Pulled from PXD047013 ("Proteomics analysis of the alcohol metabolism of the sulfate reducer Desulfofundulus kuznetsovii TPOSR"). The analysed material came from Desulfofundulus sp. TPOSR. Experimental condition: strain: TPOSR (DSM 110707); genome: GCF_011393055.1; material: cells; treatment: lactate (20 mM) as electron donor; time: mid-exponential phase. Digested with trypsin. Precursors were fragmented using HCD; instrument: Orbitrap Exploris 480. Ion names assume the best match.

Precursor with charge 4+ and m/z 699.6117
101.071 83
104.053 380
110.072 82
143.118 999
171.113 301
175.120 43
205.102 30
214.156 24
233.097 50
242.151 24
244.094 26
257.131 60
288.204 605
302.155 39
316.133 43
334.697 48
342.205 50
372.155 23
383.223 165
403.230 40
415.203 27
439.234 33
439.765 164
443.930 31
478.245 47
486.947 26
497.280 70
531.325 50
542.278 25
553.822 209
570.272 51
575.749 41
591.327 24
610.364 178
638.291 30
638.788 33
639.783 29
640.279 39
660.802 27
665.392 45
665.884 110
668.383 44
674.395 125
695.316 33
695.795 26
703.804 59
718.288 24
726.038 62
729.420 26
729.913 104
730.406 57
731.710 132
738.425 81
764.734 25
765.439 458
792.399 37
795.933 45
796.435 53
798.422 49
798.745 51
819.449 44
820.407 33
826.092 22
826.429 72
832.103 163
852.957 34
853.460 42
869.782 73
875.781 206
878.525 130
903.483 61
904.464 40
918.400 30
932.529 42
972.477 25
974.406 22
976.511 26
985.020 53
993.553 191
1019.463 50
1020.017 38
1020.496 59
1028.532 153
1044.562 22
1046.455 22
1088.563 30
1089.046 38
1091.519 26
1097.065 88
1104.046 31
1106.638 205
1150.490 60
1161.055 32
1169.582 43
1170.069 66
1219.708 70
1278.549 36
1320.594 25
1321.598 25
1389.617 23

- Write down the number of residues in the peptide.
  It contains 24 residues.

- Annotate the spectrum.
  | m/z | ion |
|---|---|
| 175.12 | y1 |
| 288.20 | y2 |
| 403.23 | y3 |
| 531.33 | y4 |
| 668.38 | y5 |
| 334.70 | y5++ |
| 765.44 | y6 |
| 383.22 | y6++ |
| 878.53 | y7 |
| 439.77 | y7++ |
| 993.55 | y8 |
| 497.28 | y8++ |
| 1106.64 | y9 |
| 553.82 | y9++ |
| 1219.71 | y10 |
| 610.36 | y10++ |
| 674.40 | y11++ |
| 738.43 | y12++ |
| 795.93 | y13++ |
| 852.96 | y14++ |
| 903.48 | y15++ |
| 985.02 | y16++ |
| 1028.53 | y17++ |
| 1097.07 | y18++ |
| 731.71 | y18+++ |
| 764.73 | y19+++ |
| 798.42 | y20+++ |
| 832.10 | y21+++ |
| 875.78 | y22+++ |
| 171.11 | b2 |
| 302.16 | b3 |
| 1091.52 | b10 |
| 1320.59 | b12 |
| 660.80 | b12++ |
| 665.39 | y11-H2O++ |
| 665.88 | y11-NH3++ |
| 729.42 | y12-H2O++ |
| 729.91 | y12-NH3++ |
| 1020.02 | y17-NH3++ |
| 972.48 | b9-H2O |
| 143.12 | a2 |
| 205.10 | internal MT-CO |
| 214.16 | internal QI-CO |
| 233.10 | internal MT |
| 242.15 | internal QI |
| 244.09 | internal DQ |
| 342.21 | internal ILD |
| 372.16 | internal DQQ |
| 439.23 | internal TTVH |
| 478.25 | internal PHKD |
| 591.33 | internal PHKDL |
| 101.07 | imm. Q |
| 104.05 | imm. M |
| 110.07 | imm. H |
| 796.44 | y13++ isotope |
| 853.46 | y14++ isotope |
| 1321.60 | b12 isotope |

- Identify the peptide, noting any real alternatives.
  GLMTTVHSYTNDQQILDLPHKDLR, probability 99%

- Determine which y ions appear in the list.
  y1, y2, y3, y4, y5, y6, y7, y8, y9, y10, y11, y12, y13, y14, y15, y16, y17, y18, y19, y20, y21 and y22.

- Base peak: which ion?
  m/z 143.118 is a2: the first 2 residues (GL), charge 1+, minus CO.

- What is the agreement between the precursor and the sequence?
  By calculation the m/z is 699.6091, which means an error of +3.7 ppm.